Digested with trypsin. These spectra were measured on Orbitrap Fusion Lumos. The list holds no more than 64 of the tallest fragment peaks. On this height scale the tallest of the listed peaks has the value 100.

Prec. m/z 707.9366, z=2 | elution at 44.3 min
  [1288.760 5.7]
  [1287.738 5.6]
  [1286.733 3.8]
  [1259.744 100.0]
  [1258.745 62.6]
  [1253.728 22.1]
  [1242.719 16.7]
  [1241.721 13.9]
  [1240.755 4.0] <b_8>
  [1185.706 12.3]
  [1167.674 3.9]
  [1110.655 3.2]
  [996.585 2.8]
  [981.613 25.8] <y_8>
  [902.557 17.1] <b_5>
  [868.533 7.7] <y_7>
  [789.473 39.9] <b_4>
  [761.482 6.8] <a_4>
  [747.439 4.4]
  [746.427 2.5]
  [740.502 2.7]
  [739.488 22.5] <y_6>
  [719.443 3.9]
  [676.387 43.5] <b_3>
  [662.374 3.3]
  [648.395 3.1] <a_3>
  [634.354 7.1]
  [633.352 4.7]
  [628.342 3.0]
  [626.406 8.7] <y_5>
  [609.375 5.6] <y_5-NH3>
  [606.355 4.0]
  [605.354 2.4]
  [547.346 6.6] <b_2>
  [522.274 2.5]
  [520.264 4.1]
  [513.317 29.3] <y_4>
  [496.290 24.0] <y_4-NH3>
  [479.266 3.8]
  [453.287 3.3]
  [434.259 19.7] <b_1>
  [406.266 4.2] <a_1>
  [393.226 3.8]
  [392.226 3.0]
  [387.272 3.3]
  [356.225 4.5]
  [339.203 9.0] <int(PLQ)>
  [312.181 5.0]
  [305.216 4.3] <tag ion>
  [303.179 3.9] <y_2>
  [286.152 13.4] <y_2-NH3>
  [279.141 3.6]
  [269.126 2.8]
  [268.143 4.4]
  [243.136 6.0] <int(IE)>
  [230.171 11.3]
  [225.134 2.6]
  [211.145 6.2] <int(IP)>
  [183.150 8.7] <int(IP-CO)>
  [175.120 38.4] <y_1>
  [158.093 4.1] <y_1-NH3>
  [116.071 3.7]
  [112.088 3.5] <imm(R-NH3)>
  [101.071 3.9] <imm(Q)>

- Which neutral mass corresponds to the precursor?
  1413.859 Da; that is (m/z − 1.00728) times 2.

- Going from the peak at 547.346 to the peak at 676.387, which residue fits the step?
  Between the peaks lies a gap of 129.041, matching glutamate (E), for which the residue mass is 129.043.

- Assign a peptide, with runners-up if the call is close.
  [TMTpro]-EIEIIPLQR
ID confidence: 0.99
Next best: nothing close